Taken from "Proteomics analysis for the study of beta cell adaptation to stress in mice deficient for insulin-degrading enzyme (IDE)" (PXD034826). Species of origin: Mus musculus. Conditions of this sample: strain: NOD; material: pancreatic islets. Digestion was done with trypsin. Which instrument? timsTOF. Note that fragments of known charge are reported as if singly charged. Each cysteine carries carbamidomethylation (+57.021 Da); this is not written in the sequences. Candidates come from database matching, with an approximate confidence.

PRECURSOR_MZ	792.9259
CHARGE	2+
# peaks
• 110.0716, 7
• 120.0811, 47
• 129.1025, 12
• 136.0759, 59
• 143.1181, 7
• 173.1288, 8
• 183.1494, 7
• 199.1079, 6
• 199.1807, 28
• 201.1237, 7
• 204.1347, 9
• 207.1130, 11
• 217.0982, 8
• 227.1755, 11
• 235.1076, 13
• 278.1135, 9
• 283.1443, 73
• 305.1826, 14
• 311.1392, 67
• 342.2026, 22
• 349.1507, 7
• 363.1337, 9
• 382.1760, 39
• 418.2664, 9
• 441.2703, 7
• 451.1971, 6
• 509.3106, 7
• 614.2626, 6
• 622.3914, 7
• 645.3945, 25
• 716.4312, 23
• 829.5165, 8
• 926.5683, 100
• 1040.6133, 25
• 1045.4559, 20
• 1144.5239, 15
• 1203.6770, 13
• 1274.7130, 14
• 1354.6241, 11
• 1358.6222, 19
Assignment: FYAYNPLAGGLLTGK
Match probability: 99%
Mods: none
Formula: C76H113N17O20
Calculated mass: 1583.8348 Da
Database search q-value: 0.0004
Source protein: Aflatoxin B1 aldehyde reductase member 2 (Akr7a2, Q8CG76)
Position in protein: 230-244
Species: Mus musculus
Order taken from the database: F1-Y2, G9-L11, G14-K15
Peaks accounted for:
120.0811,imm. F
129.1025,y1-H2O
136.0759,imm. Y
199.1807,internal LL-CO
204.1347,y2
207.1130,internal YA-CO
227.1755,internal LL
235.1076,internal YA
278.1135,internal YN
283.1443,a2
305.1826,y3
311.1392,b2
349.1507,internal AYN
382.1760,b3
418.2664,y4
509.3106,internal PLAGGL
645.3945,y7
716.4312,y8
829.5165,y9
926.5683,y10
1040.6133,y11
1203.6770,y12
1274.7130,y13